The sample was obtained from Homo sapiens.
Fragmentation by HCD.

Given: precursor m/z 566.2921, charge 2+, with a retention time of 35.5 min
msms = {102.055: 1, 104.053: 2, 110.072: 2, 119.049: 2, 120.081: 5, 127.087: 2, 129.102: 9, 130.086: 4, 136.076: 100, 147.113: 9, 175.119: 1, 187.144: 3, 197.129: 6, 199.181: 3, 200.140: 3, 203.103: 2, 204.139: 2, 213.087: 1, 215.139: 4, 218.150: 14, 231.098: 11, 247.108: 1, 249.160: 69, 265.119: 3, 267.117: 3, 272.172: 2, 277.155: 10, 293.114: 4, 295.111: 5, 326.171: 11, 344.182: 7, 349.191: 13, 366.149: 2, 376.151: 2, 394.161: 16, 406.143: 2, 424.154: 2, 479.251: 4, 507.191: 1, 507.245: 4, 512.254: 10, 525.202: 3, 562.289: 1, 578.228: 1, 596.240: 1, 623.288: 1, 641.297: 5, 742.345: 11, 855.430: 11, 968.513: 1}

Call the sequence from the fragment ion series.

From precursor m/z 566.2921 and charge 2+, the neutral mass comes to 1130.570 Da.

Stepping through the y ions from the C-terminus, beginning from water plus a proton (19.018):
y1 147.113: +128.095 = K
y2 218.150: +71.037 = A
y3 349.191: +131.041 = M
y4 512.254: +163.063 = Y
y5 641.297: +129.043 = E
y6 742.345: +101.048 = T
y7 855.430: +113.085 = L/I
y8 968.513: +113.083 = L/I
What is left from the last y ion to MH+: 163.06 = Y

Result: YIITEYMAK, 1130.568 Da (calculated). These steps cannot tell L from I.

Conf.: 99%
Fragment assignments:
Imm-E: 102.055
Imm-M: 104.053
y1-H2O: 129.102
y1-NH3: 130.086
Imm-Y: 136.076
y1: 147.113
internal-IT-CO: 187.144
internal-IT-H2O: 197.129
y2-H2O: 200.140
internal-TE-CO: 203.103
internal-TE-H2O: 213.087
internal-IT: 215.139
y2: 218.150
internal-TE: 231.098
a2: 249.160
internal-EY-CO: 265.119
internal-YM-CO: 267.117
b2: 277.155
internal-EY: 293.114
internal-YM: 295.111
internal-ITE-H2O: 326.171
internal-ITE: 344.182
y3: 349.191
internal-YMA: 366.149
internal-TEY-H2O: 376.151
internal-TEY: 394.161
internal-EYM-H2O: 406.143
internal-EYM: 424.154
internal-ITEY: 507.245
y4: 512.254
internal-TEYM: 525.202
y5-H2O: 623.288
y5: 641.297
y6: 742.345
y7: 855.430
y8: 968.513